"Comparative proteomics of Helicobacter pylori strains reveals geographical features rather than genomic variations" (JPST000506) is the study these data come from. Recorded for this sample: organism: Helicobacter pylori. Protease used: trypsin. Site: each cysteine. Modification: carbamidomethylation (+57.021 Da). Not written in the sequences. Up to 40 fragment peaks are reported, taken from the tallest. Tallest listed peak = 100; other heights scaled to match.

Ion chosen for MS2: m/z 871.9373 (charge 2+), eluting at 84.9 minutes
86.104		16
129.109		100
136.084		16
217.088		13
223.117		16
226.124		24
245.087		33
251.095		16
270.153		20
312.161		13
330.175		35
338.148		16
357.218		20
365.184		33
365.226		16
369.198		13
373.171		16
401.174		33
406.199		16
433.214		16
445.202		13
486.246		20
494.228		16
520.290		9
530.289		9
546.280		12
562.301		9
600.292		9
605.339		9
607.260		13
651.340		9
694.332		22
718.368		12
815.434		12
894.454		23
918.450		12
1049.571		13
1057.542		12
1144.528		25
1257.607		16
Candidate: IKDELSYSLSLESMK
Match probability: 99%
Modified residues: none
Chemical formula: C76H127N17O27S
Calculated monoisotopic mass: 1741.8808 Da
Explained intensity: 32%
Bond coverage: 9 of 14
Protein: Transcription termination/antitermination protein NusA (nusA, P55977)
Location: 91-105
Neutral mass: 1741.860 Da
Fragment annotation:
ion	m/z
y3	365.18
y4	494.23
y6	694.33
y8	894.45
y9	1057.54
y10	1144.53
y11	1257.61
y14++	815.43
b3	357.22
b4	486.25
b9	1049.57
b8-H2O	918.45
int. KDE	373.17